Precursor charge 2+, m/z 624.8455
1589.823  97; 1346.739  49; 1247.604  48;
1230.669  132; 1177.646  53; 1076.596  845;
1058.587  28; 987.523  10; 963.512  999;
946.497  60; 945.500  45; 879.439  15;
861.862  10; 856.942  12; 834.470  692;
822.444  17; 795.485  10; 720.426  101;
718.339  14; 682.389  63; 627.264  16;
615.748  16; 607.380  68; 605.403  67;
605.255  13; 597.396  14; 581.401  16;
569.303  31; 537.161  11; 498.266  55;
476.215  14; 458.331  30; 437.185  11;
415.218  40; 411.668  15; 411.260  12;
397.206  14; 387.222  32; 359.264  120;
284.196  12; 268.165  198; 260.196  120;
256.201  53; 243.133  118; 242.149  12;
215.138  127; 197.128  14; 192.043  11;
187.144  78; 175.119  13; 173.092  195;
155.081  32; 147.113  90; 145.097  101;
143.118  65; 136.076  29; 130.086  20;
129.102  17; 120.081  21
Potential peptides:
* ATLENDFVVLK: very high
Modified residues: none; Chemical formula: C57H93N13O18; Theoretical neutral mass: 1247.6762 Da; Error: +0.2 ppm; Backbone bonds with an ion: 10 of 10; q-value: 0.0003; Precursor neutral mass: 1247.676 Da
Ion assignments:
m/z 963.512: y8
m/z 1076.596: y9
m/z 834.470: y7
m/z 268.165: b3-H2O
m/z 173.092: b2
m/z 215.138: int. TL
m/z 359.264: y3
m/z 260.196: y2
m/z 243.133: int. LE
m/z 720.426: y6
m/z 145.097: a2
m/z 147.113: y1
m/z 187.144: int. TL-CO
m/z 605.403: y5
m/z 1177.646: y10
m/z 945.500: y8-H2O
m/z 415.218: b4
m/z 387.222: a4
m/z 155.081: b2-H2O
m/z 458.331: y4
m/z 1058.587: y9-H2O
m/z 120.081: imm F
m/z 130.086: y1-NH3
m/z 129.102: y1-H2O
m/z 627.264: b6-NH3
m/z 476.215: int. NDFV
m/z 397.206: b4-H2O
m/z 197.128: int. TL-H2O

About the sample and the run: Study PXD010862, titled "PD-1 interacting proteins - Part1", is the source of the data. Biological source: Mus musculus. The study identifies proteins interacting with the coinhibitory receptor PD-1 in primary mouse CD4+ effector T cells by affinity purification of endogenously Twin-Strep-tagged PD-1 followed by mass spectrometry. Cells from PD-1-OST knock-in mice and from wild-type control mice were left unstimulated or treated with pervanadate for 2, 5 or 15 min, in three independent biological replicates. Sample conditions: material: CD4+ effector T cells; extract: Strep-Tactin affinity purification of PD-1 complexes. Protein digestion was performed with trypsin. The data come from Orbitrap Fusion Lumos. Processing: isotope clusters collapsed and converted to charge 1; other peaks left as measured.